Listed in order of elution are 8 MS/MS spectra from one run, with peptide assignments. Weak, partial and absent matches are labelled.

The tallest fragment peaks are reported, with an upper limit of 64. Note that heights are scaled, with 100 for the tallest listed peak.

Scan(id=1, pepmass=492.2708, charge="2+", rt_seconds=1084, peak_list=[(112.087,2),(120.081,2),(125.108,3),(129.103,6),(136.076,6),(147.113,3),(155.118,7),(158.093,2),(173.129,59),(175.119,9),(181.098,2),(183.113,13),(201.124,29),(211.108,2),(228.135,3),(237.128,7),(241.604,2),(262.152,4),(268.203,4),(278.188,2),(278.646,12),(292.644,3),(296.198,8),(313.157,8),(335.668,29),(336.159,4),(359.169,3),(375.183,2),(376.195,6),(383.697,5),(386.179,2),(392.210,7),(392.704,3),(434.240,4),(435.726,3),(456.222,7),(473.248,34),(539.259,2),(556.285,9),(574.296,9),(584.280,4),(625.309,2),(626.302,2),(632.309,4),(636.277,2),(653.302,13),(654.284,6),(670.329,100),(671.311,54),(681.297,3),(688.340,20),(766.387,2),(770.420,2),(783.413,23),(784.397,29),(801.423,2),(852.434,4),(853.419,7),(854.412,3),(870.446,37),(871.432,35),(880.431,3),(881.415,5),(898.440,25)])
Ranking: {"LSINT(-h2o)PNSR": "high"}
Elemental formula: C41H70N14O14
Matched intensity: 62%
Source protein: Complement C3 (C3, P01027)
Residues the ladder does not order: none
Ions assigned: 670.33 = y6, 173.13 = a2, 870.45 = y8, 473.25 = y4, 335.67 = y6++, 201.12 = b2, 783.41 = y7, 183.11 = b2-H2O, 653.30 = y6-NH3, 278.65 = y5++, 556.29 = y5, 175.12 = y1, 296.20 = b3-H2O, 456.22 = y4-NH3, 392.21 = y7++, 237.13 = y4++, 853.42 = y8-NH3, 376.20 = y3, 383.70 = y7-NH3++, 262.15 = y2, 852.43 = y8-H2O, 359.17 = y3-NH3, 228.14 = internal IN, 435.73 = y8++, 158.09 = y1-NH3, 181.10 = internal T(-h2o)P, 766.39 = y7-NH3, 112.09 = immonium R-NH3, 539.26 = y5-NH3

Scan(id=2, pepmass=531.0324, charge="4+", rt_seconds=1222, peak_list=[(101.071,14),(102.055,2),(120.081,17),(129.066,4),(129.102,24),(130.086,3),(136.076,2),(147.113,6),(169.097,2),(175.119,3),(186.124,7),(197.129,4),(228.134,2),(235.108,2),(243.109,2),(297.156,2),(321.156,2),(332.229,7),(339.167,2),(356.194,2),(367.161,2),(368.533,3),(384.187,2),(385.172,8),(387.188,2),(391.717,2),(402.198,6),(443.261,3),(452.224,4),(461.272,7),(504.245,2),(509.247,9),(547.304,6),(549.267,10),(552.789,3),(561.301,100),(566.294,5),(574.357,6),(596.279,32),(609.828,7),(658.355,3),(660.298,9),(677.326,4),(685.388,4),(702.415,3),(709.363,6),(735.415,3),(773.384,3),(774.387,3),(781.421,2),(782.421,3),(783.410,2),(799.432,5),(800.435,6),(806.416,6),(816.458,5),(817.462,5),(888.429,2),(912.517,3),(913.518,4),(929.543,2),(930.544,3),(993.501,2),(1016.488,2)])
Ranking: {"KEEPPSLRP(ox)APPPISGGGYR": "very low", "KEEP(ox)PSLRPAPPPISGGGYR": "very low", "KEEPP(ox)SLRPAPPPISGGGYR": "very low"}
The fragments leave the site open.
Ions assigned for the first candidate: 561.30 = b10++, 596.28 = y6, 509.25 = y5, 609.83 = b11++, 806.42 = y8, 709.36 = y7, 452.22 = y4, 552.79 = b10-NH3++, 175.12 = y1, 658.36 = b12++, 102.06 = immonium E, 136.08 = immonium Y, 321.16 = y2-NH3, 387.19 = b3, 169.10 = internal AP

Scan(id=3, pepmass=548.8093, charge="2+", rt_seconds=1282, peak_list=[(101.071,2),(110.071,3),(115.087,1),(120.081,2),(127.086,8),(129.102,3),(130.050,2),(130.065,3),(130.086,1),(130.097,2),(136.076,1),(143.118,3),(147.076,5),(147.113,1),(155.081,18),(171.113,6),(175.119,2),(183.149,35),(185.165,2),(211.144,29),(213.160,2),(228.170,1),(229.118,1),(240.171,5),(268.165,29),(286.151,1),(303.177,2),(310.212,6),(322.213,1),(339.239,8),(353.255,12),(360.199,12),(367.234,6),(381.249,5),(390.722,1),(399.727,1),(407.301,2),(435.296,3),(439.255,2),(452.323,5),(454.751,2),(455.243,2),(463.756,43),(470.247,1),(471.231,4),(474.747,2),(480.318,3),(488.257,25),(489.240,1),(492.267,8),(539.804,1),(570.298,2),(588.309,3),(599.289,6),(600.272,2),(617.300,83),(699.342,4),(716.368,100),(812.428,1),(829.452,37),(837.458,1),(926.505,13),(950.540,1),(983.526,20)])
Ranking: {"LGPLVEQGRQ": "very high"}
Elemental formula: C47H81N15O15
Matched intensity: 92%
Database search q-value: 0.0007
Source protein: Apolipoprotein E (Apoe, P08226)
Residues the ladder does not order: none
Ions assigned: 716.37 = y6, 617.30 = y5, 463.76 = y8++, 829.45 = y7, 183.15 = internal PL-CO, 268.17 = b3, 211.14 = internal PL, 488.26 = y4, 983.53 = y9, 155.08 = internal GP, 926.51 = y8, 353.26 = a4, 360.20 = y3, 127.09 = internal GP-CO, 492.27 = y9++, 310.21 = internal PLV, 599.29 = y5-H2O, 367.23 = internal GPLV, 171.11 = b2, 452.32 = a5, 240.17 = a3, 147.08 = y1, 381.25 = b4, 471.23 = y4-NH3, 699.34 = y6-NH3, 143.12 = a2, 480.32 = b5, 130.05 = y1-NH3, 455.24 = y8-NH3++, 439.26 = internal PLVE, 101.07 = immonium Q, 600.27 = y5-NH3, 185.17 = internal LV-CO, 303.18 = y2, 454.75 = y8-H2O++, 213.16 = internal LV, 950.54 = b9, 286.15 = y2-NH3, 812.43 = y7-NH3, 229.12 = internal VE, 470.25 = y4-H2O, 539.80 = precursor-H2O++

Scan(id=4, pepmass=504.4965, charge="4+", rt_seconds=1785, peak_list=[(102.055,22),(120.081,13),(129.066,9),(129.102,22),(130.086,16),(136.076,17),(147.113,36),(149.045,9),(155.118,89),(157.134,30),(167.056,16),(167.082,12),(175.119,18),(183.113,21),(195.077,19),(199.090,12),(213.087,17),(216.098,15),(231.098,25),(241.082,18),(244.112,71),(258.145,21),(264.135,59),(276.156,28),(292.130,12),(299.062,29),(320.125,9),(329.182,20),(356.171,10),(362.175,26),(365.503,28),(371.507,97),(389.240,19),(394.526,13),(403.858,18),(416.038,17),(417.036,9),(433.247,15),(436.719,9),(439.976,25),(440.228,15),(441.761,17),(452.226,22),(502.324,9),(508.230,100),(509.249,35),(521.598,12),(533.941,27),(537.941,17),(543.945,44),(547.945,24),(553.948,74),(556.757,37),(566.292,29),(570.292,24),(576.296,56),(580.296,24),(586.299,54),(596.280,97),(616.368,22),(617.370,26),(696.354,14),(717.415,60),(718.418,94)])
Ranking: unknown

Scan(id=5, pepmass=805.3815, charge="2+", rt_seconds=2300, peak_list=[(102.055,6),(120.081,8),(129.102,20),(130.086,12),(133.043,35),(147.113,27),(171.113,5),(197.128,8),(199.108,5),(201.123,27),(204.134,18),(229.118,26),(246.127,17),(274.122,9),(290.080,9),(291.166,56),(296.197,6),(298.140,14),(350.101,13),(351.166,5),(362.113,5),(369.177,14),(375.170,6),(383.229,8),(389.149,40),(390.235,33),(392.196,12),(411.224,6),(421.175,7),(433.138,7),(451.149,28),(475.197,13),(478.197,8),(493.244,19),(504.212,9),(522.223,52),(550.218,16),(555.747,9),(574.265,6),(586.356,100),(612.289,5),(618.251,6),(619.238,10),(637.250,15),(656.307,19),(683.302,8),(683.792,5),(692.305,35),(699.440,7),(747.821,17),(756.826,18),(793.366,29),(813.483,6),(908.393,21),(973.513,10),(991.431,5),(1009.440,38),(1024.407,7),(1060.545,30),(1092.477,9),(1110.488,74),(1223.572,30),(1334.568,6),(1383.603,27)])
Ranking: {"TPC(triox)TVSC(cam)NIPVVSGK": "high"}
Elemental formula: C65H112N18O25S2
Matched intensity: 47%
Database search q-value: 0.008
Source protein: Fibrinogen beta chain (Fgb, Q8K0E8)
Residues the ladder does not order: T1-P2, P10-V11
Ions assigned: 586.36 = y6, 291.17 = y3, 522.22 = a5, 133.04 = immonium C(cam), 390.24 = y4, 1060.55 = y10, 451.15 = b4, 147.11 = y1, 129.10 = y1-H2O, 204.13 = y2, 550.22 = b5, 637.25 = b6, 475.20 = internal SC(cam)NI, 350.10 = b3, 130.09 = y1-NH3, 619.24 = b6-H2O, 973.51 = y9, 383.23 = internal PVVS, 433.14 = b4-H2O, 699.44 = y7, 1024.41 = b9, 296.20 = internal PVV, 813.48 = y8, 362.11 = internal SC(cam)N, 171.11 = a2, 199.11 = b2

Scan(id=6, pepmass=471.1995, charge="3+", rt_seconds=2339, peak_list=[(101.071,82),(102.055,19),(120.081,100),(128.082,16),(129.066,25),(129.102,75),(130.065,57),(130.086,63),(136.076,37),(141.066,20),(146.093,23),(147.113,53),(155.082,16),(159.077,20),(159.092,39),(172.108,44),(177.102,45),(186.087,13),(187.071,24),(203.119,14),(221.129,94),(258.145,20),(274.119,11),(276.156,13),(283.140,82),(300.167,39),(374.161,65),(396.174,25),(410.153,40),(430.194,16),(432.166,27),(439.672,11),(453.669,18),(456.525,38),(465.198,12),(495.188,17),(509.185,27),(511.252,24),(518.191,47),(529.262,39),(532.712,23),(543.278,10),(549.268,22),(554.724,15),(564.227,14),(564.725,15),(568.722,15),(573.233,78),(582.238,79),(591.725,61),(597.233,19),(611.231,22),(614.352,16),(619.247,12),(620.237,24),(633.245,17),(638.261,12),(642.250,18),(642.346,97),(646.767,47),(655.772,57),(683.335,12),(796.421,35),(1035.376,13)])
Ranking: {"TFYQIGDSWEK with a calcium ion in place of two protons (+37.947 Da); the site is not settled": "high"}
Source protein: Fibronectin (Fn1, P11276)
Ions assigned: 120.08 = immonium F, 221.13 = a2, 101.07 = immonium Q, 582.24 = y9++, 573.23 = y9-H2O++, 129.10 = y1-H2O, 130.09 = y1-NH3, 655.77 = y10++, 147.11 = y1, 646.77 = y10-H2O++, 159.09 = immonium W, 136.08 = immonium Y, 549.27 = y4, 258.15 = y2-H2O, 102.06 = immonium E, 276.16 = y2, 465.20 = precursor-H2O+++

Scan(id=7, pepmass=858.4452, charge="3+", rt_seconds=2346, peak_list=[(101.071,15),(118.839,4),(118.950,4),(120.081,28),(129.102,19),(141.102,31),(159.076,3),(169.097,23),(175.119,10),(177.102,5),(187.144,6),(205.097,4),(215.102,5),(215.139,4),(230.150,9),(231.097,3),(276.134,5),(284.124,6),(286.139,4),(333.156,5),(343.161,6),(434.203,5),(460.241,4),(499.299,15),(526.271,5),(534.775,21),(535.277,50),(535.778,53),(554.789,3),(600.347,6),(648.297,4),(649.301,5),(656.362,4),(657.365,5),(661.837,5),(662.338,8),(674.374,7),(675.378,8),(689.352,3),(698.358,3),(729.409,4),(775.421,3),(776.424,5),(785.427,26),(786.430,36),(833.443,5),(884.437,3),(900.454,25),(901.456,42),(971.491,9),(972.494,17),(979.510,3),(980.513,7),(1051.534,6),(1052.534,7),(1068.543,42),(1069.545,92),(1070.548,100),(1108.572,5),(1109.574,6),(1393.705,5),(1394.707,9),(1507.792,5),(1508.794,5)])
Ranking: {"TKTETITGFQVDAIPAN(deam)GQTPVQR": "very high"}
Elemental formula: C111H181N31O39
Matched intensity: 29%
Source protein: Fibronectin (Fn1, P11276)
Residues the ladder does not order: T1-K2, T3-E4, T5-I6, G8-F9, Q10-I14, G18-Q19, P21-Q23
Ions assigned: 1068.54 = y10, 120.08 = immonium F, 785.43 = y7, 900.45 = y8, 534.78 = y10++, 499.30 = y4, 101.07 = immonium Q, 175.12 = y1, 230.15 = b2, 971.49 = y9, 674.37 = b6, 600.35 = y5, 284.12 = internal PAN(deam), 343.16 = internal QVD, 333.16 = internal GFQ, 434.20 = internal TGFQ, 656.36 = b6-H2O, 286.14 = internal VDA, 460.24 = b4, 979.51 = b9, 775.42 = b7

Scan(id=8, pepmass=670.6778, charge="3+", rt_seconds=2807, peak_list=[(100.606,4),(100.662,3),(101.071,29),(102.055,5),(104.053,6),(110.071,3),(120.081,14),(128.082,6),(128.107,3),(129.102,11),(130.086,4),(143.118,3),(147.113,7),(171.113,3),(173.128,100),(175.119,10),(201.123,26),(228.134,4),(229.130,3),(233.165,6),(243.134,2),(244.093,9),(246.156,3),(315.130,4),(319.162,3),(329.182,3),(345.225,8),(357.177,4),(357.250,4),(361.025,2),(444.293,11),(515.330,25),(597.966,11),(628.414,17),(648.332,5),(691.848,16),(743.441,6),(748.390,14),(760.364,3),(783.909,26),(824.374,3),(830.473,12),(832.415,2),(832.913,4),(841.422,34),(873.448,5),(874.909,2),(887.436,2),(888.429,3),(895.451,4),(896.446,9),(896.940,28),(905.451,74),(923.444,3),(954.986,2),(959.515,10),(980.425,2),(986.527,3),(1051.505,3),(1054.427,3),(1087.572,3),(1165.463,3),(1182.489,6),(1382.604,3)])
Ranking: no reliable match

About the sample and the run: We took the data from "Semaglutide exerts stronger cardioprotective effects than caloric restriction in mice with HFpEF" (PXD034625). Species sampled: Mus musculus. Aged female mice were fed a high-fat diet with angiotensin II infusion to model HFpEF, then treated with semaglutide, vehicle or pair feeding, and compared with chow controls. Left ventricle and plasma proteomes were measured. Proteins from plasma digested with trypsin, peptides fractionated offline (Dionex Ultimate 3000), separated by Easy-nLC 1200 and measured on Orbitrap Exploris 480 or Q Exactive HF; DDA library runs, DIA for samples. Protein digestion was performed with trypsin. Fragmented using HCD.